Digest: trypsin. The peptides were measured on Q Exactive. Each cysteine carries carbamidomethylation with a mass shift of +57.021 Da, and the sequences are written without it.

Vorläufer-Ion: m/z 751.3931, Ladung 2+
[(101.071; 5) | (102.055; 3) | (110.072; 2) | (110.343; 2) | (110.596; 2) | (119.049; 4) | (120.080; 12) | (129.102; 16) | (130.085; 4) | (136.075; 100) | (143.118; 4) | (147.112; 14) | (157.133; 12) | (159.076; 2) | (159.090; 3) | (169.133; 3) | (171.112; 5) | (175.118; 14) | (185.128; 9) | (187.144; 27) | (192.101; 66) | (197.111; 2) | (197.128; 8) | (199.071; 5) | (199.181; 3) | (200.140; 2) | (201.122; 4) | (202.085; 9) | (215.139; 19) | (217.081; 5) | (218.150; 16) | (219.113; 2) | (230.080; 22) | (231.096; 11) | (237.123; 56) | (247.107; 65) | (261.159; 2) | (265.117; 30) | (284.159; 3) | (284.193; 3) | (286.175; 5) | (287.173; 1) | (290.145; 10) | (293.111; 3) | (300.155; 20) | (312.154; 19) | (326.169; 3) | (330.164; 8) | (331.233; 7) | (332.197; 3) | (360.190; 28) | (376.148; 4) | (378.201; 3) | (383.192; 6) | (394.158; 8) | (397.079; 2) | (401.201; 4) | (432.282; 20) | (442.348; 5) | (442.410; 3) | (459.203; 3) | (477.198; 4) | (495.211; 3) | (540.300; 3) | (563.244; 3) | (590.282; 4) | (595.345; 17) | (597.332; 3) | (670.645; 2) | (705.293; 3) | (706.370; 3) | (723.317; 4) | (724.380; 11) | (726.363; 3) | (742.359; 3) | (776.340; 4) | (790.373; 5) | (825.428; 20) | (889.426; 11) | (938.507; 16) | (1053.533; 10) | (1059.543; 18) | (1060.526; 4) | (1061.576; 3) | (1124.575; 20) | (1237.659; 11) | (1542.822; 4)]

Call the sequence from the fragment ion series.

Precursor: m/z 751.3931; charge: 2+; neutral mass: 1500.772 Da.

y series read C-terminus first; origin at water plus a proton (19.018):
y1 147.112: +128.094 = K
y2 218.150: +71.038 = A
y3 331.233: +113.083 = L/I
y4 432.282: +101.049 = T
y5 595.345: +163.063 = Y
y6 724.380: +129.035 = E
y7 825.428: +101.048 = T
y8 938.507: +113.079 = L/I
y9 1053.533: +115.026 = D
y10 1124.575: +71.042 = A
y11 1237.659: +113.084 = L/I
MH+ minus the last y ion: 264.12 = possibly T + Y

From the N-terminus, the b series, with one proton (1.007) as its origin:
b2 265.117: +264.110 = possibly T + Y
b3 378.201: +113.084 = L/I

Result: (264.110 Da)LADLTEYTLAK, incomplete where a mass is shown. L is written for L/I.

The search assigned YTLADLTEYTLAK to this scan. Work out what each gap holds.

264.110 Da is YT, whose residues add up to 264.111.
Its calculated mass is 1500.771 Da, and the precursor gives 1500.772.

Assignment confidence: 99%
Identified fragments: 147.112 is y1, 218.150 is y2, 331.233 is y3, 432.282 is y4, 595.345 is y5, 724.380 is y6, 825.428 is y7, 938.507 is y8, 1053.533 is y9, 1124.575 is y10, 1237.659 is y11, 265.117 is b2, 378.201 is b3, 129.102 is y1-H2O, 130.085 is y1-NH3, 200.140 is y2-H2O, 201.122 is y2-NH3, 706.370 is y6-H2O, 247.107 is b2-H2O, 360.190 is b3-H2O, 889.426 is b8-H2O, 237.123 is a2, 157.133 is internal LA-CO, 185.128 is internal LA, 187.144 is internal TL-CO, 197.128 is internal TL-H2O, 215.139 is internal TL, 231.096 is internal TE, 286.175 is internal TLA, 293.111 is internal EY, 300.155 is internal LAD, 312.154 is internal DLT-H2O, 330.164 is internal DLT, 376.148 is internal TEY-H2O, 394.158 is internal TEY, 401.201 is internal TLAD, 459.203 is internal DLTE, 102.055 is E immonium, 136.075 is Y immonium